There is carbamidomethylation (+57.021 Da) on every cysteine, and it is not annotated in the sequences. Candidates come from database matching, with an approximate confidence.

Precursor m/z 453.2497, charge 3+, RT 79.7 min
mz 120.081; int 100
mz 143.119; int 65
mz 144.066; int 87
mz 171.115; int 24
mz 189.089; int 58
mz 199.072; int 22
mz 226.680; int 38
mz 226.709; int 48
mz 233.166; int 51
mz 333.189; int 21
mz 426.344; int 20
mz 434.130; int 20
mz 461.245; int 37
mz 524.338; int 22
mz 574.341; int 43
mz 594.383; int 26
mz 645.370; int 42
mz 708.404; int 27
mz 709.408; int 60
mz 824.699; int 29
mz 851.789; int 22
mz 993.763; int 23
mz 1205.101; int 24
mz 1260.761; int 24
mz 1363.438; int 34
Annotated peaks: {"333.19": "y3 +TGR", "461.25": "y4 +Q", "574.34": "y5 +L", "645.37": "y6 +A"}
Candidate: VEEELLALQTGR
Confidence in the match: 90%
Mods: none
Chemical formula: C58H100N16O21
Cleavages seen: 4 of 11
Source protein: Isoform 2 of Serine/threonine-protein kinase TAO2 (TAOK2, Q9UL54-2)
Location: 877-888
Organism: Homo sapiens
Neutral mass: 1356.727 Da

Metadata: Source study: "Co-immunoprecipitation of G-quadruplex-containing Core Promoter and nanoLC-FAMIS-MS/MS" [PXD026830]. Source organism: Homo sapiens. The sample: strain: HEK293T; material: nuclear extract; extract: pull-down with biotinylated G4-containing core promoter DNA; treatment: vehicle (DMSO). The protein sample was treated with trypsin for digestion. Tandem mass spectra were obtained on Orbitrap Exploris 480 by means of HCD fragmentation.